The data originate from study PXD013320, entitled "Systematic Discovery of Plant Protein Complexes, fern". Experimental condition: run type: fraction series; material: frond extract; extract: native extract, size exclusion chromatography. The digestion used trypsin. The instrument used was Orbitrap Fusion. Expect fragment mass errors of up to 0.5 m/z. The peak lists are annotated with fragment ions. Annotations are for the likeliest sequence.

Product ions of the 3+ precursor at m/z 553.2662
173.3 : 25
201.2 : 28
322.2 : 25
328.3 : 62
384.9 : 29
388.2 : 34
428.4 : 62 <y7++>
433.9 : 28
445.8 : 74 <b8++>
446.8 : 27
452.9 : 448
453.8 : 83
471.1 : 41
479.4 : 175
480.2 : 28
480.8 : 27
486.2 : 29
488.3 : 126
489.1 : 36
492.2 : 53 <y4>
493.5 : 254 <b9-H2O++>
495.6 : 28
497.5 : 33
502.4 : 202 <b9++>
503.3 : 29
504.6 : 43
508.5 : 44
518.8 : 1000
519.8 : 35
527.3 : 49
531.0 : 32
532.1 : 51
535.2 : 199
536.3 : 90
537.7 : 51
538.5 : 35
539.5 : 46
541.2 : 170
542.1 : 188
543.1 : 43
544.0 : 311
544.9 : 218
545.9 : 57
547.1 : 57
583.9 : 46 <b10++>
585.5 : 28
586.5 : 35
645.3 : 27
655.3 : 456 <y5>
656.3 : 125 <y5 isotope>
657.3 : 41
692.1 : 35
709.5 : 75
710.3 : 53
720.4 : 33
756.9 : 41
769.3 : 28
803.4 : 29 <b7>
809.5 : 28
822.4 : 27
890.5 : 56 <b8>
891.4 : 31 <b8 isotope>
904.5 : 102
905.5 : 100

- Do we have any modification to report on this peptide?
  Modifications to report: none.

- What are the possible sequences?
  KELSETDSIYDTEK (98%)

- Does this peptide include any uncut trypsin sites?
  1: after K1.